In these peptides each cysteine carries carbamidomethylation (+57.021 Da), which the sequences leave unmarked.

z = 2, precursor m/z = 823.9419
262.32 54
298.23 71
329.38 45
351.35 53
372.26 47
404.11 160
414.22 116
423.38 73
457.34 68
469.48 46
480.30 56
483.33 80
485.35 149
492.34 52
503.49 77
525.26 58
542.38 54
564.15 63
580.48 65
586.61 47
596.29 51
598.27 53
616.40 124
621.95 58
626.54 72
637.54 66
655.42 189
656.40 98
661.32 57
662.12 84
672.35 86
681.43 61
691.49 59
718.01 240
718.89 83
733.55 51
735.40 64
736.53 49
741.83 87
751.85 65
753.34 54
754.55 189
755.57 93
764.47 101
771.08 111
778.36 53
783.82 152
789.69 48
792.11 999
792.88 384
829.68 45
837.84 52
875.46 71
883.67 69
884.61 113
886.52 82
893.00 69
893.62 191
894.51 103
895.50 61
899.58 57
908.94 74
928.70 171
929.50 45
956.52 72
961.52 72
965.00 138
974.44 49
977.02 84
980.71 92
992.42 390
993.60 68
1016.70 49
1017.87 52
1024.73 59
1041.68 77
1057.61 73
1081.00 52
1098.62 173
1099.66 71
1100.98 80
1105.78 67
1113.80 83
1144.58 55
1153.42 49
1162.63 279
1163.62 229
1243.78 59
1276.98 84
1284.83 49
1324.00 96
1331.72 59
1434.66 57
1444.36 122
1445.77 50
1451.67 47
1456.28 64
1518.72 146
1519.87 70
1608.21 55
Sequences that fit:
* KDQIGLVENM(ox)VTVGK (99%)
Modified residues: oxidation on M10
Chemical formula: C70H123N19O24S
Monoisotopic mass: 1645.8709 Da
Explained intensity: 32%
Backbone bonds with an ion: 9 of 14
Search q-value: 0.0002
From protein: Adenosine 5'-monophosphoramidase HINT3 (HINT3, A0A8D0JUM2)
Species: Sus scrofa
Neutral mass: 1645.869 Da
Residues the ladder does not order: D2-Q3, N9-M10, T12-K15
Peak identities:
372.26 → b3
404.11 → y4
457.34 → a4
485.35 → b4
503.49 → y5
525.26 → b5-NH3
542.38 → b5
637.54 → b6-H2O
655.42 → b6
656.40 → b6 isotope
754.55 → b7
755.57 → b7 isotope
764.47 → y7
875.46 → y8-H2O
883.67 → b8
893.62 → y8
894.51 → y8 isotope
974.44 → y9-H2O
992.42 → y9
993.60 → y9 isotope
1105.78 → y10
1162.63 → y11
1163.62 → y11 isotope
1243.78 → b11
1518.72 → y14
1519.87 → y14 isotope

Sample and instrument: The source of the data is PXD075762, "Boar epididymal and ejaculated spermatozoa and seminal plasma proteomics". The sample was taken from Sus scrofa domesticus. The digest was prepared with trypsin. Run on LTQ Orbitrap Velos, fragmented with CID. Fragment tolerance: 0.5 m/z.